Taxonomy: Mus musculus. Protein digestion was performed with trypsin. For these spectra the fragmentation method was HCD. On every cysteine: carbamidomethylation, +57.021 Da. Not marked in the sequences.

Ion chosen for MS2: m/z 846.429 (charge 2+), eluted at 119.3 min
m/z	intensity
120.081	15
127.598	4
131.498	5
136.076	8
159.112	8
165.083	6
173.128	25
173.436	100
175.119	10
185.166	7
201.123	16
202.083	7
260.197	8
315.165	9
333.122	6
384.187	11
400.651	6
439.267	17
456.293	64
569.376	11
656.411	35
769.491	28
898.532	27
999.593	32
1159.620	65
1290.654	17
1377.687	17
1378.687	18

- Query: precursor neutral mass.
  First m/z − 1.00728, then × 2: 1690.843 Da.

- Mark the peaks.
  175.119: y1 +R
456.293: y4 +PLA
569.376: y5 +I
656.411: y6 +S
769.491: y7 +L
898.532: y8 +E
999.593: y9 +T
1159.620: y10 +C
1290.654: y11 +M
1377.687: y12 +S
201.123: b2 +SL
315.165: b3 +N
439.267: y4-NH3
384.187: b4-H2O
173.128: a2
202.083: int(NS)
333.122: int(NSM)
1378.687: y12 M+1

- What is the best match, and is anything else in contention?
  {"SLNSMCTELSIPLAR": "secure, 99%"}

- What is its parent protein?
  TBC1 domain family, member 19 (Tbc1d19, Q8VDV7), residues 108 to 122.

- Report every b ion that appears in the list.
  b2 and b3.

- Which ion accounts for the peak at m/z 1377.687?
  Assignment for m/z 1377.687: y12, i.e. the last 12 residues (SMCTELSIPLAR), charge 1+.

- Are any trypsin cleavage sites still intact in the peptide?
  No missed cleavages.